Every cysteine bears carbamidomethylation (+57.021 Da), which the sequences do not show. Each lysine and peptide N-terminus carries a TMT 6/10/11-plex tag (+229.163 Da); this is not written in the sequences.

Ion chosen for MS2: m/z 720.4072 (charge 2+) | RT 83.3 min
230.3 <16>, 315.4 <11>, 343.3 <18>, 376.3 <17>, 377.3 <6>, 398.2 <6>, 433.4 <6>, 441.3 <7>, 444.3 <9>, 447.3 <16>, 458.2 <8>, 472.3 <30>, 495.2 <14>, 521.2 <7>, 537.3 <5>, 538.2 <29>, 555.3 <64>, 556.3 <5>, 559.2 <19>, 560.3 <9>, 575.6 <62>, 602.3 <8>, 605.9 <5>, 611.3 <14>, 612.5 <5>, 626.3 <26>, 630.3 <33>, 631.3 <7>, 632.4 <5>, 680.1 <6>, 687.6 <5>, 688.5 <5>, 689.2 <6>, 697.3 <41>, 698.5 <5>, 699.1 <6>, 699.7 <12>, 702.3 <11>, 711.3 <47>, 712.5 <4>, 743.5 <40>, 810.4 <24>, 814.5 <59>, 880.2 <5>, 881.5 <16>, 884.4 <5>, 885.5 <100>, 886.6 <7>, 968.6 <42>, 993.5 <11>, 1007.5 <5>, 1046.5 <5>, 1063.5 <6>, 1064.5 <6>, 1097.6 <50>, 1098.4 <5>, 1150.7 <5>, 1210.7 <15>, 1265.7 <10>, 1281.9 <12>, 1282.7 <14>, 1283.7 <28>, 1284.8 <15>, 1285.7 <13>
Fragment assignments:
- b(7), 885.5
- y(5), 555.3
- b(6), 814.5
- y(11), 1097.6
- precursor-18(2+), 711.3
- y(10), 968.6
- y(7), 697.3
- b(5), 743.5
- b(4), 630.3
- b(2), 472.3
- y(5)-17, 538.2
- y(6), 626.3
- y(8), 810.4
- b(3), 559.2
- b(1), 343.3
- y(9), 881.5
- b(11), 1265.7
- b(3) isotope, 560.3
- a(2), 444.3
- a(4), 602.3
- y(4), 458.2
- b(7) isotope, 886.6
- b(4) isotope, 631.3
- y(5)-18, 537.3
- y(11) isotope, 1098.4
- y(5) isotope, 556.3
- y(7) isotope, 698.5
What it could be:
- LESAIAAPPGER 99%
Monoisotopic mass: 1438.7983 Da | Backbone bonds with an ion: 9 of 11 | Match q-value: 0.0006 | Measured neutral mass: 1438.800 Da | Residues whose order the peaks leave open: P9-E11

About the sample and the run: Sample species: Paratrimastix pyriformis. The sample: material: cells; tmt channels: differential centrifugation subcellular fractions (LOPIT). The digest was prepared with trypsin. Instrument: Orbitrap Fusion (fragmentation by CID). Expect fragment mass errors of up to 0.5 m/z.